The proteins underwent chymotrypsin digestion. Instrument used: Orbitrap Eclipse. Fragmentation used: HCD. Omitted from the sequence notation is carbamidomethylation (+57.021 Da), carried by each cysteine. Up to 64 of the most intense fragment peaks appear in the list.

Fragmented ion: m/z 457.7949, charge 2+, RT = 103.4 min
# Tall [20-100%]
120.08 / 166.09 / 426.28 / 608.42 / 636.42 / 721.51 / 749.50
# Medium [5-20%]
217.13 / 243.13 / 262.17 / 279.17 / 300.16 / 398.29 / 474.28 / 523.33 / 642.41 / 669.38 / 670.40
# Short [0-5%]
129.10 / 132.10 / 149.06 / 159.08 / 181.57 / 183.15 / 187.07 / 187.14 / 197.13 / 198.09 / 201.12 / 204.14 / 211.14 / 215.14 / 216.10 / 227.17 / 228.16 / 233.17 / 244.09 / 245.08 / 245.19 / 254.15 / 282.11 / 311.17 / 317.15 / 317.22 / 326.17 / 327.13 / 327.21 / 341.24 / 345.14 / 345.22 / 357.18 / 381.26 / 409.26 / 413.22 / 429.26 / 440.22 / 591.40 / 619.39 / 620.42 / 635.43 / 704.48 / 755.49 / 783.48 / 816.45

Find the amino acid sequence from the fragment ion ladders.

Charge 2+ and m/z 457.7949 put the neutral mass of the precursor at 913.575 Da.

We read the b series from the N-terminus, starting from a proton (1.007):
b 327.21: +326.20 = a gap, left open
b 426.28: +99.07 = V
b 523.33: +97.05 = P
b 636.42: +113.09 = L/I
b 749.50: +113.08 = L/I
From: last b ion; to: whole peptide (MH+ - H2O); difference: 147.07 = F

Putting the steps together: <326.20>VPLLF. This is not a full sequence. Each L may be isoleucine.

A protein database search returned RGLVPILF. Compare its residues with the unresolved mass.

RGL weighs 326.207, for the gap of 326.20.
Its calculated mass is 913.575 Da, and the precursor gives 913.575.

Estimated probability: 0.99
Assigned peaks: 636.42 (b6); 608.42 (a6); 426.28 (b4); 721.51 (a7); 166.09 (y1); 120.08 (immonium F); 749.50 (b7); 279.17 (y2); 398.29 (a4); 262.17 (b5²⁺); 523.33 (b5); 183.15 (int PI-CO); 211.14 (int PI); 327.21 (b3); 409.26 (b4-NH3); 619.39 (b6-NH3); 197.13 (int VP); 227.17 (int IL)